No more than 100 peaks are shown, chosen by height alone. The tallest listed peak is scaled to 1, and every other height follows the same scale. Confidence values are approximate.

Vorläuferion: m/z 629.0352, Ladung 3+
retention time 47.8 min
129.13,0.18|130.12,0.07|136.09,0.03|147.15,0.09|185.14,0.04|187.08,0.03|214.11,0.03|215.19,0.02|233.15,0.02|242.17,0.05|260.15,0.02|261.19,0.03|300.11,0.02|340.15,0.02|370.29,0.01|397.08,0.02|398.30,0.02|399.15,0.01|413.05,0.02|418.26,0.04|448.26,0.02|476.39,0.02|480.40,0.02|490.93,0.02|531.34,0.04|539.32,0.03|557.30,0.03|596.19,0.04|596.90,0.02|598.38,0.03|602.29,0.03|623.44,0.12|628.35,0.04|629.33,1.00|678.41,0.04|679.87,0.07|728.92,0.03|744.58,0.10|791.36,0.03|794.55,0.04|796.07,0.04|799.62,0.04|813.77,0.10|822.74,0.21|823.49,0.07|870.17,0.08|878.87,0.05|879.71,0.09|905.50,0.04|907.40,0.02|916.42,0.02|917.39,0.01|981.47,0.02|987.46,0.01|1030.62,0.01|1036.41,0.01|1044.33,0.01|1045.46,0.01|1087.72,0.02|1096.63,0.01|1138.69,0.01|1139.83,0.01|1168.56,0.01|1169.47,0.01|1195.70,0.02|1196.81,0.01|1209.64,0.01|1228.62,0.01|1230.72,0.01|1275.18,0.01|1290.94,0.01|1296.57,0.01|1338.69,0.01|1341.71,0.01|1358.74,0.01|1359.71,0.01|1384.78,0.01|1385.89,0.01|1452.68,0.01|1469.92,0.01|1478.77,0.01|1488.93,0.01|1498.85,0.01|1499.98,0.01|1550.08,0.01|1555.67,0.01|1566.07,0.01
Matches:
1. KLGVEYGPAAIREAGLLK: almost certain
Modifications: none
Formula: C86H145N23O24
Monoisotopic mass: 1884.0833 Da
Mass error: +0.3 ppm
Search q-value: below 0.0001
Measured neutral mass: 1884.084 Da
Annotation:
822.74  y16^2+
129.13  y1-H2O
623.44  precursor-H2O^3+
813.77  b16^2+
744.58  y14^2+
147.15  y1
870.17  b17^2+
679.87  y13^2+
878.87  y17^2+
242.17  b2
136.09  Imm-Y
187.08  y3^2+
598.38  y12^2+
214.11  a2
260.15  y2
1195.70  y12
370.29  a4
1138.69  y11
1196.81  y12 isotope
1384.78  b13
1385.89  b13 isotope
1358.74  y13
1359.71  y13 isotope
1341.71  y13-NH3

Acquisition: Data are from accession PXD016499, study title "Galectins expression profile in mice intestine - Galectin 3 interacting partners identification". The origin of the sample is Mus musculus. Recorded for this sample: strain: C57BL/6; material: jejunum enterocytes. The proteins had been digested by trypsin. MS/MS fragmentation: HCD. The fragment scans are low resolution (about ±0.5 m/z).